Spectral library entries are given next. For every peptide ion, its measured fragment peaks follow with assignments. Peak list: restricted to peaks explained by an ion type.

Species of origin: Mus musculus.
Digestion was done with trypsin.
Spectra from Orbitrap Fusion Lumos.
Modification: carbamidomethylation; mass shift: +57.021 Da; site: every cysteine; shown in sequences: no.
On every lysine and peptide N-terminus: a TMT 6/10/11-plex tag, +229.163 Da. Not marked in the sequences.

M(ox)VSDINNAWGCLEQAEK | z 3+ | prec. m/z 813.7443
    mz 133.043 abund 20 (imm. C(cam))
    mz 159.092 abund 69 (imm. W)
    mz 230.171 abund 100 (tag ion)
    mz 376.277 abund 92 (y1)
    mz 377.207 abund 12 (b1)
    mz 404.140 abund 9 (WGC internal)
    mz 476.275 abund 10 (b2)
    mz 487.309 abund 8 (y2-H2O)
    mz 505.320 abund 47 (y2)
    mz 563.308 abund 7 (b3)
    mz 576.357 abund 46 (y3)
    mz 614.336 abund 53 (b4-CH4SO)
    mz 678.335 abund 47 (b4)
    mz 687.390 abund 13 (y4-NH3)
    mz 704.416 abund 27 (y4)
    mz 727.421 abund 12 (b5-CH4SO)
    mz 791.420 abund 25 (b5)
    mz 815.448 abund 8 (y5-H2O)
    mz 833.459 abund 24 (y5)
    mz 841.464 abund 15 (b6-CH4SO)
    mz 905.461 abund 23 (b6)
    mz 946.542 abund 11 (y6)
    mz 955.506 abund 24 (b7-CH4SO)
    mz 1019.504 abund 18 (b7)
    mz 1026.543 abund 21 (b8-CH4SO)
    mz 1090.541 abund 19 (b8)
    mz 1163.594 abund 11 (y8)
Match confidence: confident

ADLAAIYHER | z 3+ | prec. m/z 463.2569
    mz 136.076 abund 30 (imm. Y)
    mz 157.134 abund 7 (LA-CO internal)
    mz 158.093 abund 3 (y1-NH3)
    mz 175.119 abund 31 (y1)
    mz 185.129 abund 2 (LA internal)
    mz 221.114 abund 13 (y3(2+))
    mz 230.171 abund 15 (tag ion)
    mz 239.114 abund 3 (HE-CO internal)
    mz 249.099 abund 2 (HE-H2O internal)
    mz 267.109 abund 10 (HE internal)
    mz 273.135 abund 7 (YH-CO internal)
    mz 273.213 abund 3 (a1)
    mz 286.151 abund 2 (y2-H2O)
    mz 287.136 abund 3 (y2-NH3)
    mz 301.130 abund 23 (YH internal)
    mz 301.208 abund 10 (b1)
    mz 302.646 abund 5 (y4(2+))
    mz 304.162 abund 14 (y2)
    mz 414.215 abund 3 (IYH internal)
    mz 416.235 abund 100 (b2)
    mz 424.195 abund 13 (y3-NH3)
    mz 430.173 abund 8 (YHE internal)
    mz 441.221 abund 28 (y3)
    mz 457.257 abund 1 (precursor-H2O(3+))
    mz 501.324 abund 9 (a3)
    mz 529.319 abund 65 (b3)
    mz 572.362 abund 11 (a4)
    mz 587.258 abund 5 (y4-NH3)
    mz 600.357 abund 79 (b4)
    mz 604.285 abund 45 (y4)
    mz 643.399 abund 8 (a5)
    mz 671.394 abund 37 (b5)
    mz 700.343 abund 2 (y5-NH3)
    mz 717.369 abund 12 (y5)
    mz 756.483 abund 1 (a6)
    mz 771.380 abund 2 (y6-NH3)
    mz 784.479 abund 3 (b6)
    mz 788.406 abund 10 (y6)
    mz 859.443 abund 4 (y7)
Match confidence: confident

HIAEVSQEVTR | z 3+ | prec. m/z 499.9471
    mz 158.093 abund 5 (y1-NH3)
    mz 173.092 abund 2 (AE-CO internal)
    mz 175.119 abund 18 (y1)
    mz 183.113 abund 5 (VT-H2O internal)
    mz 184.119 abund 5 (b1(2+))
    mz 201.087 abund 6 (AE internal)
    mz 201.124 abund 7 (VT internal)
    mz 216.098 abund 8 (SQ internal)
    mz 230.171 abund 23 (tag ion)
    mz 240.661 abund 12 (b2(2+))
    mz 258.109 abund 3 (QE internal)
    mz 259.141 abund 10 (y2-NH3)
    mz 276.167 abund 9 (y2)
    mz 276.179 abund 16 (b3(2+))
    mz 307.667 abund 3 (y5-H2O(2+))
    mz 339.235 abund 12 (a1)
    mz 340.701 abund 15 (b4(2+))
    mz 345.141 abund 10 (SQE internal)
    mz 358.209 abund 3 (y3-NH3)
    mz 367.230 abund 100 (b1)
    mz 375.236 abund 15 (y3)
    mz 444.210 abund 3 (EVSQ internal)
    mz 452.319 abund 5 (a2)
    mz 480.314 abund 31 (b2)
    mz 486.268 abund 3 (y4-H2O)
    mz 504.279 abund 19 (y4)
    mz 551.351 abund 28 (b3)
    mz 614.327 abund 3 (y5-H2O)
    mz 615.311 abund 11 (y5-NH3)
    mz 632.337 abund 13 (y5)
    mz 652.399 abund 9 (a4)
    mz 680.394 abund 35 (b4)
    mz 701.359 abund 3 (y6-H2O)
    mz 702.344 abund 3 (y6-NH3)
    mz 719.370 abund 37 (y6)
    mz 779.462 abund 2 (b5)
    mz 818.438 abund 10 (y7)
    mz 848.483 abund 2 (b6-H2O)
    mz 929.470 abund 3 (y8-H2O)
    mz 947.480 abund 7 (y8)
    mz 1018.517 abund 3 (y9)
Match confidence: confident

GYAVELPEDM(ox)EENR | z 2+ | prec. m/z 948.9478
    mz 158.093 abund 18 (y1-NH3)
    mz 175.119 abund 77 (y1)
    mz 230.170 abund 75 (tag ion)
    mz 287.192 abund 32 (b1)
    mz 289.163 abund 34 (y2)
    mz 342.130 abund 22 (PED internal)
    mz 418.206 abund 17 (y3)
    mz 450.255 abund 42 (b2)
    mz 493.299 abund 21 (a3)
    mz 521.293 abund 61 (b3)
    mz 592.365 abund 24 (a4)
    mz 620.362 abund 46 (b4)
    mz 630.285 abund 57 (y5-CH4SO)
    mz 749.403 abund 100 (b5)
    mz 862.487 abund 39 (b6)
    mz 971.409 abund 23 (y8-CH4SO)
    mz 1084.492 abund 20 (y9-CH4SO)
Match confidence: confident